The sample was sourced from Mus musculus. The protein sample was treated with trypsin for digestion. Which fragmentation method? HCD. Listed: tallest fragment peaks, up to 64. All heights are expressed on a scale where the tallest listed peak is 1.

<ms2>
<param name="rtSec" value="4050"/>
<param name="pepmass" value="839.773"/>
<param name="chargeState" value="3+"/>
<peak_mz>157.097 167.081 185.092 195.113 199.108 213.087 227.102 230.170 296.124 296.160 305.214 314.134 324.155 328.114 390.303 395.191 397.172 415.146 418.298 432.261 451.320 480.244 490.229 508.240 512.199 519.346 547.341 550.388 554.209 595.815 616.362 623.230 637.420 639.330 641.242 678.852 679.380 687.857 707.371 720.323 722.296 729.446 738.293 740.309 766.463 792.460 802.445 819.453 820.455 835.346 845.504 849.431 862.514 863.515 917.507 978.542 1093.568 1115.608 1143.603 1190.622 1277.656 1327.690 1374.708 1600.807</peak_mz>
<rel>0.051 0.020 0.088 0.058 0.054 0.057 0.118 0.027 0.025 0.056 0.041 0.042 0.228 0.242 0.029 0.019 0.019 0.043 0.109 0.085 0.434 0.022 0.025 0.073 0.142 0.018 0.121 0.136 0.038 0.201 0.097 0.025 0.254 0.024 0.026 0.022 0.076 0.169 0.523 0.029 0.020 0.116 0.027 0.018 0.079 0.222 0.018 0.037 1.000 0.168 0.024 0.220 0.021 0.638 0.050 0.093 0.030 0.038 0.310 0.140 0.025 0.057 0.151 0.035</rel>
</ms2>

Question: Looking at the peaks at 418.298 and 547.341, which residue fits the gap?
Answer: The difference is 129.043, which corresponds to glutamate (E), residue mass 129.043.

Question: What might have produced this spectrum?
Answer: [+304.2071]-LEC[+57.0215]LPPEPSPDDPESVK[+304.2071]
Probability correct: 0.99

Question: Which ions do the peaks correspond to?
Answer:
internal PS-CO	157.097
internal PS-H2O	167.081
internal PS	185.092
internal PP	195.113
internal PE-CO	199.108
internal PD	213.087
internal PE	227.102
internal EPS-H2O	296.124
intact tag	305.214
internal EPS	314.134
internal PPE	324.155
internal PDD	328.114
a_1	390.303
internal PSPD	397.172
internal SPDD	415.146
b_1	418.298
y_5++	432.261
y_1	451.320
internal PPEPS	508.240
internal PSPDD	512.199
a_2	519.346
b_2	547.341
y_2	550.388
internal PDDPE	554.209
y_8++	595.815
y_3	637.420
y_9++	639.330
internal PDDPES	641.242
y_10-H2O++	678.852
a_3	679.380
y_10++	687.857
b_3	707.371
y_4	766.463
a_4	792.460
b_4-H2O	802.445
b_4	820.455
y_5-H2O	845.504
y_13++	849.431
y_5	863.515
b_5	917.507
y_6	978.542
y_7	1093.568
a_7	1115.608
b_7	1143.603
y_8	1190.622
y_9	1277.656
b_9	1327.690
y_10	1374.708
y_12	1600.807

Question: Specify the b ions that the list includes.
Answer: b1, b2, b3, b4, b5, b7 and b9.

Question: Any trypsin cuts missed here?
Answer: No.

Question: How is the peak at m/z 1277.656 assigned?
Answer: The identity of the m/z 1277.656 peak is y_9: the last 9 residues (SPDDPESVK), charge 1+.

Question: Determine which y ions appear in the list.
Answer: y1, y2, y3, y4, y5, y6, y7, y8, y9, y10, y12 and y13.